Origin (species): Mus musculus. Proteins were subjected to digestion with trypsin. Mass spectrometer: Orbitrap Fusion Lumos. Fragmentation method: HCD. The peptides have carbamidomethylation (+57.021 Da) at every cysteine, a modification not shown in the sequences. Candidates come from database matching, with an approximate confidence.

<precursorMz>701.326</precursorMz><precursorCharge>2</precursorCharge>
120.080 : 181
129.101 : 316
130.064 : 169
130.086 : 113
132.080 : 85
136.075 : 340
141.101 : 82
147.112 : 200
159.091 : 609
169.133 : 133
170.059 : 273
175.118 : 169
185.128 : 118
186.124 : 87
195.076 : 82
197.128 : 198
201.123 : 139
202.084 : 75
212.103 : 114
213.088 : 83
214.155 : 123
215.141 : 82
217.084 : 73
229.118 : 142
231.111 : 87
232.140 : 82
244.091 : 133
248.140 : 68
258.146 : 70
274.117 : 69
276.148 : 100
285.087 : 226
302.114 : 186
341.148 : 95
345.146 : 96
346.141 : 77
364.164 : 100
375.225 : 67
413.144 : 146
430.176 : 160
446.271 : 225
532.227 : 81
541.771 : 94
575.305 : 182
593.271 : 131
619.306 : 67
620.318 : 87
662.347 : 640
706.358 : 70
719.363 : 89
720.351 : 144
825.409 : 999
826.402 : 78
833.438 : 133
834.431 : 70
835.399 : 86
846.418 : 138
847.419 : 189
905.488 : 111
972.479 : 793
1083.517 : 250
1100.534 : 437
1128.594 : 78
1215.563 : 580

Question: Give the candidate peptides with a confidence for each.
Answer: WDQFYSETLGR, almost certain, 99%

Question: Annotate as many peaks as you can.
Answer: 825.41: y_7, 972.48: y_8, 662.35: y_6, 159.09: imm. W, 1215.56: y_10, 1100.53: y_9, 136.08: imm. Y, 1083.52: y_9-NH3, 446.27: y_4, 197.13: TL-H2O internal, 302.11: b_2, 120.08: imm. F, 175.12: y_1, 430.18: b_3, 413.14: b_3-NH3, 244.09: DQ internal, 541.77: y_9-H2O++, 232.14: y_2, 215.14: TL internal, 274.12: a_2

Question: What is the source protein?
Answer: UDP-glucuronosyltransferase 2A3 (Ugt2a3, Q8BWQ1), residues 232 to 242 (shared; other genes: 2).

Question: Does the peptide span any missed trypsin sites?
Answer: Missed sites: 0.

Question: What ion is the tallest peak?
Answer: m/z 825.409 is y_7: the last 7 residues (YSETLGR), charge 1+.